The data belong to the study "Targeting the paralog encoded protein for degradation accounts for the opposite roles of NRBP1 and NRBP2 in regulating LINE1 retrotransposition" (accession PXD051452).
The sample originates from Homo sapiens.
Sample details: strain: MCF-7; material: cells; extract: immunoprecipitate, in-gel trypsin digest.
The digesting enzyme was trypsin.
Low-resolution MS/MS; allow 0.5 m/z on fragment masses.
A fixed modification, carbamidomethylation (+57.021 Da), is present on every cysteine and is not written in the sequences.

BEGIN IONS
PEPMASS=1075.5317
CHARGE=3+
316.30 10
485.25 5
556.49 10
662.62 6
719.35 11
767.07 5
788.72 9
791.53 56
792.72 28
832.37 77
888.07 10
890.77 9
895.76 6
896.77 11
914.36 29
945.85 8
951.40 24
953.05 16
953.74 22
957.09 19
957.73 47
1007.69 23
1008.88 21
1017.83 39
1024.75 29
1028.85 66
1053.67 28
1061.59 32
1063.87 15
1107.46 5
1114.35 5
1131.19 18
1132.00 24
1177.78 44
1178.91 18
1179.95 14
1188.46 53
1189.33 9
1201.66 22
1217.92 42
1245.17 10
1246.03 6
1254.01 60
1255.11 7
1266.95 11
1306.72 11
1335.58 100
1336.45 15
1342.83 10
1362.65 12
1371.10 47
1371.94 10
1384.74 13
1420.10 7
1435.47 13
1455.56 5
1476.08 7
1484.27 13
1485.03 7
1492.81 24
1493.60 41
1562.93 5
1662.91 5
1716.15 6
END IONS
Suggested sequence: [Delta:H(2)C(2)]-DVDEAYMNKVELESRLEGLTDEINFLR (medium, 80%)
Measured neutral mass: 3223.573 Da
Peak labels: 1335.58 y22²⁺, 832.37 y14²⁺, 1028.85 y26³⁺, 1254.01 y21²⁺, 791.53 y6, 1188.46 y20²⁺, 1371.10 y23²⁺, 1177.78 y10, 1217.92 b21²⁺, 1017.83 y17²⁺, 1024.75 b17²⁺, 914.36 y23³⁺, 792.72 y6 iso1, 1492.81 y25²⁺, 1007.69 y8, 1131.19 y19²⁺, 1178.91 y10 iso1, 953.05 y16²⁺, 1435.47 y24²⁺, 719.35 b6, 896.77 y15²⁺, 1306.72 y11, 556.49 b5, 788.72 y13²⁺, 890.77 y22³⁺, 1420.10 y12, 662.62 y5, 1662.91 y14, 485.25 b4, 1562.93 b13